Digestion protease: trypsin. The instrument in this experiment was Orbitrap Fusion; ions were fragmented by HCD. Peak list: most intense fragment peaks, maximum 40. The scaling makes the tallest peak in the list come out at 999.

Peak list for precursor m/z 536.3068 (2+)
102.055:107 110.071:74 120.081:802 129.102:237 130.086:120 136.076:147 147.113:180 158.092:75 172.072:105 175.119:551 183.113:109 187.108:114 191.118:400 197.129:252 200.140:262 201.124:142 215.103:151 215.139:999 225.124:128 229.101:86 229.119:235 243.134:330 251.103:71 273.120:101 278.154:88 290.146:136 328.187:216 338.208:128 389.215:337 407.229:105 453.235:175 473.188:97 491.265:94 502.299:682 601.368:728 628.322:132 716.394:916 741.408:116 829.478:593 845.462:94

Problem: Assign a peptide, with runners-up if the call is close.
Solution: ELLDVLVDR
Estimated probability: 99%

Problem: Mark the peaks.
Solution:
- 175.119: y(1) +R
- 290.146: y(2) +D
- 389.215: y(3) +V
- 502.299: y(4) +L
- 601.368: y(5) +V
- 716.394: y(6) +D
- 829.478: y(7) +L
- 243.134: b(2) +EL
- 158.092: y(1)-NH3
- 273.120: y(2)-NH3
- 225.124: b(2)-H2O
- 338.208: b(3)-H2O
- 453.235: b(4)-H2O
- 102.055: a(1)
- 215.139: a(2)
- 187.108: int DV-CO
- 201.124: int LD-CO
- 215.103: int DV
- 229.119: int LD
- 328.187: int LDV

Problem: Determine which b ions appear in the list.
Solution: b2.

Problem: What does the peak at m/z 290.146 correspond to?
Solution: The ion y(2) gives the peak at m/z 290.146; it corresponds to the last 2 residues (DR), charge 1+.

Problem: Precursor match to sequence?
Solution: theoretical_mz=536.3059; error=+1.7 ppm.